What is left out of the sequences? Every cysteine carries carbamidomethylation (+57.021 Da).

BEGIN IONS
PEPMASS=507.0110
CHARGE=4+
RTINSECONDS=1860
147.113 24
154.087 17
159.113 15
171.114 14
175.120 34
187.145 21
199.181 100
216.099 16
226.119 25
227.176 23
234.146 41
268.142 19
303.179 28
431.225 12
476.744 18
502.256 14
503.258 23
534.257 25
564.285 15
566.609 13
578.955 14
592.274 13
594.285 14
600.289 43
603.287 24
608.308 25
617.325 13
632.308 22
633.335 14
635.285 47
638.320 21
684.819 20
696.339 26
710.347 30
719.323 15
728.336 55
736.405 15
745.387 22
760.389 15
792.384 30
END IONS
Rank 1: LLTNKSVSDDSEKNM[+15.9949]ISK
Probability: 0.99
Close rivals: n/a
Modified residues: oxidation on M15
Calculated monoisotopic mass: 2024.0096 Da
Precursor error: +2.6 ppm
Share of listed intensity explained: 60%
Backbone bonds with an ion: 12 of 17
Peak labels:
y1: 147.113
a2: 199.181
internal-TN: 216.099
b2: 227.176
y2: 234.146
internal-TNKS: 431.225
y8^2+: 476.744
y9-CH4SO^2+: 502.256
y9^2+: 534.257
y15^3+: 566.609
y16^3+: 600.289
y11-CH4SO^2+: 603.287
y5: 608.308
y11^2+: 635.285
y12^2+: 684.819
y13-CH4SO^2+: 696.339
y13^2+: 728.336
y6: 736.405
y14-CH4SO^2+: 760.389
y14^2+: 792.384

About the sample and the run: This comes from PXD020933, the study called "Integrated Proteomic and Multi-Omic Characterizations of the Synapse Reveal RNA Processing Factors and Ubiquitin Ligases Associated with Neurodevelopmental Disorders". The study covers Homo sapiens and Mus musculus. Enzyme used for proteolysis: trypsin. Spectra were acquired by HCD fragmentation; the instrument was Q Exactive.